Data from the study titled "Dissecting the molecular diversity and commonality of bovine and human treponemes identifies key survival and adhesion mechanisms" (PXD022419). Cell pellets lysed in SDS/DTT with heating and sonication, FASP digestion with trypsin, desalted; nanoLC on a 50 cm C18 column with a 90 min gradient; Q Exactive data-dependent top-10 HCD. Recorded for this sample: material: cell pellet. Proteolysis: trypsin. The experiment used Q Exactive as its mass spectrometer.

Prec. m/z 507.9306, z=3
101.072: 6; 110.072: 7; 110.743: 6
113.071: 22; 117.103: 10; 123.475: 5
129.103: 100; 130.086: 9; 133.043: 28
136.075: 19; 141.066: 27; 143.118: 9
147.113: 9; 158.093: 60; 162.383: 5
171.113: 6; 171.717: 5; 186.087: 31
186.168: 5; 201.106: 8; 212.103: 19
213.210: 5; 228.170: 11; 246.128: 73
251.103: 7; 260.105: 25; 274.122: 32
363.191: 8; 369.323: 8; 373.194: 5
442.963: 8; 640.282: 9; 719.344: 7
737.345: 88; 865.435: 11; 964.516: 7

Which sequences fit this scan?
NAVC(cam)IVKPNYSEK
Chance of being right: 99%
Alternatives: none

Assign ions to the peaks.
y1 +K = 147.113, y3 +SE = 363.191, y5 +NY = 640.282, y6 +P = 737.345, y7 +K = 865.435, y8 +V = 964.516, b2 +NA = 186.087, y1-H2O = 129.103, y1-NH3 = 130.086, y6-H2O = 719.344, a2 = 158.093, imm(C(cam)) = 133.043, imm(Y) = 136.075